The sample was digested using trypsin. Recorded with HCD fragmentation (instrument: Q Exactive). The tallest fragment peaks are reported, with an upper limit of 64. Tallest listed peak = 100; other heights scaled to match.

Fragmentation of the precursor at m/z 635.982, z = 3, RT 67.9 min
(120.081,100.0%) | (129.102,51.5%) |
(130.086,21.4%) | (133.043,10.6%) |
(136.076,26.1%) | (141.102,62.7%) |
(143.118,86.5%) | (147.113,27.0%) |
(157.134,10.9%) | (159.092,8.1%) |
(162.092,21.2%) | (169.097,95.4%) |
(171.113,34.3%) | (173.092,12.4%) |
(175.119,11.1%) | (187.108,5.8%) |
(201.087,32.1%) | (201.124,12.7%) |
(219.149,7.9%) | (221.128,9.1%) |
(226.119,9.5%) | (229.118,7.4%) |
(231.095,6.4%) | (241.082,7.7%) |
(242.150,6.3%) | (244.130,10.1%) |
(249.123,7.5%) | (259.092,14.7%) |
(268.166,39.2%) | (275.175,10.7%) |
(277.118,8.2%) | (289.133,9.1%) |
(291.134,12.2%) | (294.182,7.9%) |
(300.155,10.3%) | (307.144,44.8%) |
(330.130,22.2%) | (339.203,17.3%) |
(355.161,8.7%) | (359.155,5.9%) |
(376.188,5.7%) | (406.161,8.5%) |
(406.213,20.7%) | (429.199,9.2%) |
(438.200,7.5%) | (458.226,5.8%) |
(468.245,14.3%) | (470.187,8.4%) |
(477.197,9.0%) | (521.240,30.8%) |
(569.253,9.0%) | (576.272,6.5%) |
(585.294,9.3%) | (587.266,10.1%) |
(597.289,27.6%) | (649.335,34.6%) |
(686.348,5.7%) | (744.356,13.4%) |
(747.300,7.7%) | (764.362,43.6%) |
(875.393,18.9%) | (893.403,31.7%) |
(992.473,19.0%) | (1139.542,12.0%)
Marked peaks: 120.081 is immonium F | 129.102 is y1-18 | 130.086 is y1-17 | 133.043 is immonium C(cam) | 141.102 is internal PA-28 | 143.118 is a2 | 147.113 is y1 | 169.097 is internal PA | 171.113 is b2 | 173.092 is internal AE-28 | 201.087 is internal AE | 201.124 is internal VE-28 | 229.118 is internal VE | 241.082 is internal EE-18 | 242.150 is internal AVA | 244.130 is internal DK | 249.123 is internal EF-28 | 259.092 is internal EE | 268.166 is b3 | 277.118 is internal EF | 289.133 is y2-18 | 300.155 is internal VAE | 307.144 is y2 | 330.130 is internal AEE | 339.203 is b4 | 359.155 is internal DKD | 376.188 is internal EFV | 406.161 is internal EEF | 406.213 is y3 | 429.199 is internal VAEE | 438.200 is y7-18^2+ | 458.226 is internal DKDV | 468.245 is internal PAVAE | 477.197 is internal AEEF | 521.240 is y4 | 597.289 is internal PAVAEE | 649.335 is y5 | 764.362 is y6 | 875.393 is y7-18 | 893.403 is y7 | 992.473 is y8 | 1139.542 is y9
Interpretation: GLPAVAEEFVEDKDVC[Carbamidomethyl]K
Probability correct: 99%
Other possibilities: none found
Mods: carbamidomethylation on C16 | Molecular formula: C83H132N20O29S | Cleavages seen: 12 of 16 | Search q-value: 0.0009 | Cleavage: one end was not made by the enzyme